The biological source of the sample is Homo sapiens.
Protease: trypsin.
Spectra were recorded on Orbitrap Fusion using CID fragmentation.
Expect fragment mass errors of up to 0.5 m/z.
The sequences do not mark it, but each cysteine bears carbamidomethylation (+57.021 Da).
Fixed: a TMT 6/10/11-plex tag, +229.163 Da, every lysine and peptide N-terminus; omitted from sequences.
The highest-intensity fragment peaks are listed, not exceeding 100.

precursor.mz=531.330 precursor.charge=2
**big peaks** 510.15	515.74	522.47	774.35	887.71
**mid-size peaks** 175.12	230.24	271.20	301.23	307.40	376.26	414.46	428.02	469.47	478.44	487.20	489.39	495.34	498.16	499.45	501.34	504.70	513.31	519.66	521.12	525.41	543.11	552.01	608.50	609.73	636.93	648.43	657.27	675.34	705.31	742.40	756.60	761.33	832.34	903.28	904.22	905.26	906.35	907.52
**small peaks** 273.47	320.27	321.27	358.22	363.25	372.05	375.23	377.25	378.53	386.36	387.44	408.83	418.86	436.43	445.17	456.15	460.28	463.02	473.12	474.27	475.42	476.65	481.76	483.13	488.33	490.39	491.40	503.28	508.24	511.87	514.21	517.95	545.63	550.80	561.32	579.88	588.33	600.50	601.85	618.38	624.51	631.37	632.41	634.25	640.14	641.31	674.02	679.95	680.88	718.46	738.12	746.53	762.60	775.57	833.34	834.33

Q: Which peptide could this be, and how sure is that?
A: ALSSSVIR
Match probability: 99%

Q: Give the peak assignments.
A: 175.12 is y1, 271.20 is y2-NH3, 301.23 is b1, 386.36 is a2, 474.27 is y4, 501.34 is b3, 522.47 is p-H2O^2, 561.32 is y5, 588.33 is b4, 631.37 is y6-NH3, 648.43 is y6, 657.27 is b5-H2O, 675.34 is b5, 761.33 is y7, 774.35 is b6, 887.71 is b7

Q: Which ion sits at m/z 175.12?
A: Ion: y1. m/z: 175.12. Corresponds to the last residue (R), charge 1+.

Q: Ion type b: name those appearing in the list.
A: b1, b3, b4, b5, b6 and b7.

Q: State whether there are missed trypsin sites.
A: Missed sites: 0.